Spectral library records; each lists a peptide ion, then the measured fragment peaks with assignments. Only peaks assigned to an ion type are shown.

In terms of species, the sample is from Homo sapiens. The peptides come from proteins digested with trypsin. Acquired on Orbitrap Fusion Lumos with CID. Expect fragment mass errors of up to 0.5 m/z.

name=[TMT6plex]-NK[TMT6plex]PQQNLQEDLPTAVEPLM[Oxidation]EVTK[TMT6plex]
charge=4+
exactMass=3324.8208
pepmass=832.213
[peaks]
376.32 14 [y_1]; 477.37 20 [y_2]
531.89 30 [y_7 2+]; 576.37 8 [y_3]
596.44 5 [y_8 2+]; 673.52 16 [a_2]
705.44 8 [y_4]; 852.54 4 [y_5]
884.12 26 [b_11 2+]; 894.63 4 [y_14 2+]
983.07 5 [b_13 2+]; 1018.77 12 [b_14 2+]
1062.69 15 [y_7]; 1068.18 31 [b_15 2+]
1132.73 100 [b_16 2+]; 1191.68 5 [y_8]
1237.81 7 [b_18 2+]
Probability: 0.99

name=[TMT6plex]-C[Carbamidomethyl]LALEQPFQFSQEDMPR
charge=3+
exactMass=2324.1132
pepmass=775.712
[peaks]
272.22 32 [y_2]; 403.23 15 [y_3]
408.96 8 [b_5 2+]; 503.38 7 [b_2]
518.28 9 [y_4]; 521.56 9 [b_7 2+]
560.47 6 [y_9-H2O 2+]; 574.42 19 [b_3]
595.12 9 [b_8 2+]; 647.31 13 [y_5]
648.32 7 [y_5 M+1]; 687.49 22 [b_4]
688.41 10 [b_4 M+1]; 691.72 93 [y_11 2+]
732.79 79 [b_10 2+]; 757.43 5 [y_6-H2O]
758.46 7 [y_6-NH3]; 767.20 5 [b_11-H2O 2+]
816.52 29 [b_5]; 817.43 15 [b_5 M+1]
862.45 29 [y_7]; 863.43 18 [y_7 M+1]
904.45 6 [b_13 2+]; 944.62 100 [b_6]
945.62 66 [b_6 M+1]; 961.85 9 [b_14 2+]
1009.48 21 [y_8]; 1137.55 8 [y_9]
1138.51 5 [y_9 M+1]; 1316.68 8 [b_9]
1317.69 7 [b_9 M+1]; 1381.67 10 [y_11]
Probability: 0.99

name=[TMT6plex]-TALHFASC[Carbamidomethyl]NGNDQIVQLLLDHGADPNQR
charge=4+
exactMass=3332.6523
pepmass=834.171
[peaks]
326.79 13 [b_4 2+]; 400.33 16 [b_5 2+ or y_3-NH3]
402.27 6 [b_2]; 435.90 13 [b_6 2+]
447.96 6 [y_8 2+]; 479.40 5 [b_7 2+]
514.29 84 [y_4]; 616.53 11 [b_9 2+]
652.47 20 [b_4]; 653.45 6 [b_4 M+1]
757.35 12 [y_7]; 758.34 4 [y_7 M+1]
759.67 12 [b_12 2+]; 788.70 8 [y_14 2+]
799.56 4 [b_5]; 823.61 8 [b_13 2+]
870.53 5 [b_6]; 880.32 15 [b_14 2+]
894.40 7 [y_8]; 895.15 10 [y_24 3+]
929.64 15 [b_15 2+]; 941.10 100 [b_24 3+]
966.76 9 [y_17 2+]; 993.80 13 [b_16 2+]
1009.52 7 [y_9]; 1010.49 4 [y_9 M+1]
1023.81 8 [y_18 2+]; 1050.21 9 [b_17 2+]
1052.31 17 [y_19 2+]; 1107.02 9 [b_18 2+]
1109.35 17 [y_20 2+]; 1122.54 5 [y_10]
1189.00 4 [y_21 2+]; 1220.93 7 [b_20 2+]
1232.97 33 [y_22 2+]; 1268.04 4 [y_23 2+]
Probability: 0.99

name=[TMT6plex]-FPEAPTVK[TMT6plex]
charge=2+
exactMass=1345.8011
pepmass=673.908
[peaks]
349.27 16 [a_1]; 376.29 16 [y_1]
377.24 48 [b_1]; 475.35 5 [y_2]
485.89 4 [y_7 2+]; 603.36 26 [b_3]
604.27 1 [b_3 M+1]; 646.35 5 [a_4]
664.95 9 [p-H2O 2+]; 744.53 22 [y_5]
745.38 1 [y_5 M+1]; 872.50 2 [b_6]
873.55 3 [y_6]; 874.43 1 [y_6 M+1]
970.62 100 [y_7]; 971.57 14 [b_7]
Probability: 0.98